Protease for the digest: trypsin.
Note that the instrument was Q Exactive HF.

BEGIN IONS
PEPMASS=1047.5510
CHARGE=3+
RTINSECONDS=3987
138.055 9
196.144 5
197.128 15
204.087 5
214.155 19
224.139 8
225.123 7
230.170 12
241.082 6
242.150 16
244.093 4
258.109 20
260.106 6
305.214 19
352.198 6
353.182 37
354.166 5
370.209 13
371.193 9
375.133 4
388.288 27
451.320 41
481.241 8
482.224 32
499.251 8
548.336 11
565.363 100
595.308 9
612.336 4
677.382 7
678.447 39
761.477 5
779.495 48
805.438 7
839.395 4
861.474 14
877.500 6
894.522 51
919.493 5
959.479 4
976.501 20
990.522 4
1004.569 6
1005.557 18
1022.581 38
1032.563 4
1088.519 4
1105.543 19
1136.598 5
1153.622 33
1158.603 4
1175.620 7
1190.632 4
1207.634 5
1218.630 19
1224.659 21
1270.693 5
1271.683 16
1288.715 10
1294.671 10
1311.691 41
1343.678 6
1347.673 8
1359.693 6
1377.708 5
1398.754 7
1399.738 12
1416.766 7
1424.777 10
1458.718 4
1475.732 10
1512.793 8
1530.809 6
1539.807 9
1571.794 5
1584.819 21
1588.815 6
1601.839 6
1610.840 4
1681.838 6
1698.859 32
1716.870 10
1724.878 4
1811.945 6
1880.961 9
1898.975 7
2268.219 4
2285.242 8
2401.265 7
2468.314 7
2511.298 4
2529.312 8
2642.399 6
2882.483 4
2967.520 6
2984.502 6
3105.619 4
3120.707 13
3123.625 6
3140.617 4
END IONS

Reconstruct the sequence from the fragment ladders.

The 3+ precursor ion, m/z 1047.5510, has neutral mass 3139.631 Da.

y series from the C-terminal end, starting value H2O + H+ (19.018):
y1 451.320: +432.302 = K(+304.21)
y2 565.363: +114.043 = N
y3 678.447: +113.084 = L/I
y4 779.495: +101.048 = T
y5 894.522: +115.027 = D
y6 1022.581: +128.059 = Q
y7 1153.622: +131.041 = M
y8 1224.659: +71.037 = A
y9 1311.691: +87.032 = S
y10 1424.777: +113.086 = L/I
y11 1539.807: +115.030 = D
y12 1610.840: +71.033 = A
y13 1724.878: +114.038 = N
y15 2285.242: +560.364 = tentatively K(+304.21) + Q, order unknown
y17 2529.312: +244.070 = tentatively D + E, or M(+15.99) + P, order unknown
y18 2642.399: +113.087 = L/I
Gap from the last y ion to MH+: 498.24 = a gap, not read here

b ladder, read from the N-terminal end, beginning with a proton (1.007):
b2 242.150: +241.143 = tentatively L/I + Q, order unknown
b3 370.209: +128.059 = Q
b4 499.251: +129.042 = E
b5 612.336: +113.085 = L/I
b(n) 1288.715: +676.379 = a gap, not read here
b(n) 1416.766: +128.051 = Q
b(n) 1530.809: +114.043 = N
b(n) 1601.839: +71.030 = A
b(n) 1716.870: +115.031 = D

Given the precursor mass, the b ion at 1288.715 and the y ion at 2285.242 break bonds that are 432.31 apart: K(+304.21)

What the steps support is {241.143}QEL{244.070}K(tmtpro)QNADLSAMQDTLNK(tmtpro); they leave the rest open. I and L are not distinguished.

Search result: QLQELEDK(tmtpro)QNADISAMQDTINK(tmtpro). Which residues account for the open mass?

241.143 = QL (calculated 241.143)
244.070 = ED (calculated 244.070)
Its calculated mass is 3139.632 Da, and the precursor gives 3139.631.

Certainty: almost certain, 99%
Annotated peaks:
* 214.16 = a2
* 224.14 = b2-18
* 225.12 = b2-17
* 242.15 = b2
* 244.09 = internal-QD
* 258.11 = internal-QE
* 260.11 = internal-MQ
* 305.21 = tag ion
* 352.20 = b3-18
* 353.18 = b3-17
* 370.21 = b3
* 371.19 = internal-LQE
* 375.13 = internal-MQD
* 451.32 = y1
* 481.24 = b4-18
* 482.22 = b4-17
* 499.25 = b4
* 548.34 = y2-17
* 565.36 = y2
* 595.31 = b5-17
* 612.34 = b5
* 677.38 = internal-EDK(tmtpro)
* 678.45 = y3
* 761.48 = y4-18
* 779.50 = y4
* 805.44 = internal-EDK(tmtpro)Q
* 877.50 = y5-17
* 894.52 = y5
* 1004.57 = y6-18
* 1005.56 = y6-17
* 1022.58 = y6
* 1136.60 = y7-17
* 1153.62 = y7
* 1207.63 = y8-17
* 1224.66 = y8
* 1270.69 = b8-18
* 1271.68 = b8-17
* 1288.72 = b8
* 1294.67 = y9-17
* 1311.69 = y9
* 1377.71 = y19-17^2
* 1398.75 = b9-18
* 1399.74 = b9-17
* 1416.77 = b9
* 1424.78 = y10
* 1512.79 = b10-18
* 1530.81 = b10
* 1539.81 = y11
* 1584.82 = b11-17
* 1601.84 = b11
* 1610.84 = y12
* 1698.86 = b12-18
* 1716.87 = b12
* 1724.88 = y13
* 1811.95 = b13-18
* 1898.98 = b14-18
* 2268.22 = y15-17
* 2285.24 = y15
* 2511.30 = y17-18
* 2529.31 = y17
* 2642.40 = y18
* 2882.48 = y20-17